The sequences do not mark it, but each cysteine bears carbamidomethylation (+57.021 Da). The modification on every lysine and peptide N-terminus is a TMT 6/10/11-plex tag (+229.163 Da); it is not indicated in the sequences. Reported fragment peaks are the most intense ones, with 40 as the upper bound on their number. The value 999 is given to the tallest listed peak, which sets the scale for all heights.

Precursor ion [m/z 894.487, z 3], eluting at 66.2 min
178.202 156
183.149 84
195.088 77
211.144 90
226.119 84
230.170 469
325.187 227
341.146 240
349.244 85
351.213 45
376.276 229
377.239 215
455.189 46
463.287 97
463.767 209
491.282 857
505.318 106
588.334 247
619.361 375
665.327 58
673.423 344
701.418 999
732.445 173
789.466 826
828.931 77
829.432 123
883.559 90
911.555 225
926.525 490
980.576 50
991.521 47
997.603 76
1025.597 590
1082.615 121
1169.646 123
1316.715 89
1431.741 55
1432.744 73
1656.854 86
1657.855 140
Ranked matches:
1. FNPLPLNPQDFSGVHGINEK	99%
Chemical formula: C117[13C]8H191N29[15N]2O34
Monoisotopic mass: 2680.4379 Da
Intensity explained: 97%
Bond coverage: 17 of 19
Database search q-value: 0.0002
Source protein: N-fatty-acyl-amino acid synthase/hydrolase PM20D1 (Pm20d1, Q8C165)
Position in protein: 451-470
Measured neutral mass: 2680.439 Da
Order taken from the database: P5-L6, P8-Q9
Peak labels:
int(PL-CO): 183.149
int(HG): 195.088
int(PL): 211.144
int(PQ): 226.119
tag ion: 230.170
int(NPL): 325.187
int(PQD): 341.146
a1: 349.244
y1: 376.276
b1: 377.239
int(NPQD): 455.189
a2: 463.287
y6(2+): 463.767
b2: 491.282
y2: 505.318
b3: 588.334
y3: 619.361
int(PLNPQD): 665.327
a4: 673.423
b4: 701.418
y4: 732.445
y5: 789.466
y13(2+): 828.931
y13(2+) 13C: 829.432
a6: 883.559
b6: 911.555
y6: 926.525
a7: 997.603
b7: 1025.597
y8: 1082.615
y9: 1169.646
y10: 1316.715
y11: 1431.741
y11 13C: 1432.744
b13: 1656.854
b13 13C: 1657.855

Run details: The biological source of the sample is Mus musculus. Recorded for this sample: run type: fraction series; material: liver; genotype: Hlcs floxed; time: 24 h fasted; tmt mix: eGFP-injected control and iCre-injected Hlcs liver knockout; fraction: 11. Digestion of the proteins employed trypsin. Run on Orbitrap Fusion Lumos, fragmented with HCD.